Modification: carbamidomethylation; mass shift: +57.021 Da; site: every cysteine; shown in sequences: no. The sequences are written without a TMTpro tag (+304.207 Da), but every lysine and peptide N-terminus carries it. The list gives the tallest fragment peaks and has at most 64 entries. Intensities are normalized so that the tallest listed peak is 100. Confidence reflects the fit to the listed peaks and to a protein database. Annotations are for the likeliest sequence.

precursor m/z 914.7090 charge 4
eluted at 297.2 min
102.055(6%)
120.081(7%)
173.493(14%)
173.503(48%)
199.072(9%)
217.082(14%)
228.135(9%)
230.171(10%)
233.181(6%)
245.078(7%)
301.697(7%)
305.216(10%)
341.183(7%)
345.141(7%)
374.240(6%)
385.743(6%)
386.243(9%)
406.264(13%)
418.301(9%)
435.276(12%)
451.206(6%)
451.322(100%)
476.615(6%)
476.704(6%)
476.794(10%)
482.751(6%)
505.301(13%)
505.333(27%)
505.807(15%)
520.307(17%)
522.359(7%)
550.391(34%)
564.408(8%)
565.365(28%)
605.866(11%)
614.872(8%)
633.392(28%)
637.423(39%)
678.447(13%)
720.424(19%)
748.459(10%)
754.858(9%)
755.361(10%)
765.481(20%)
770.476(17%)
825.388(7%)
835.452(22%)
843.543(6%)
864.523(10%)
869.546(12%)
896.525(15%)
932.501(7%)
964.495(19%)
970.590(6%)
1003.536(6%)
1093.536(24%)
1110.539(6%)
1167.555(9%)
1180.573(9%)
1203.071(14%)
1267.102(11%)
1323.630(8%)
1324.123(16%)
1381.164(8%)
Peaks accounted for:
m/z 451.322: y1+
m/z 637.423: y3+
m/z 550.391: y2+
m/z 633.392: b3+
m/z 1093.536: b7+
m/z 835.452: b5+
m/z 765.481: y4+
m/z 964.495: b6+
m/z 720.424: b4+
m/z 520.307: b2+
m/z 1324.123: b21++
m/z 896.525: y5+
m/z 1203.071: b19++
m/z 217.082: int. ES
m/z 406.264: b1+
m/z 1267.102: b20++
m/z 748.459: y4-NH3+
m/z 305.216: whole tag
m/z 1180.573: b8+
m/z 1167.555: b18++
m/z 228.135: int. NI
m/z 199.072: int. ES-H2O
m/z 345.141: int. SEQ
m/z 245.078: int. DE
m/z 102.055: immonium E
m/z 374.240: y4-H2O++
Peptide: TNISDEESEQATEMLVHN[+0.9840]AQNLMQSVK (55%); else TNISDEESEQ[+0.9840]ATEMLVHNAQNLMQSVK (15%); else TNISDEESEQATEMLVHNAQNLMQSVK picked at isotope +1 (10%)

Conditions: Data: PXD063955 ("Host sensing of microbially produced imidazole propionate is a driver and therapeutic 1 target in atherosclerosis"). The sample comes from Mus musculus. The study tests whether the microbial metabolite imidazole propionate (ImP) drives atherosclerosis through the imidazoline-1 receptor in myeloid cells. Mouse bone marrow-derived macrophages and embryonic fibroblasts were treated in vitro with or without ImP (10 µM), with or without the receptor antagonist AGN192403, for 3 h, then analysed by proteomics and phosphoproteomics. The peptides come from proteins digested with trypsin. Run on Orbitrap Fusion, fragmented with HCD.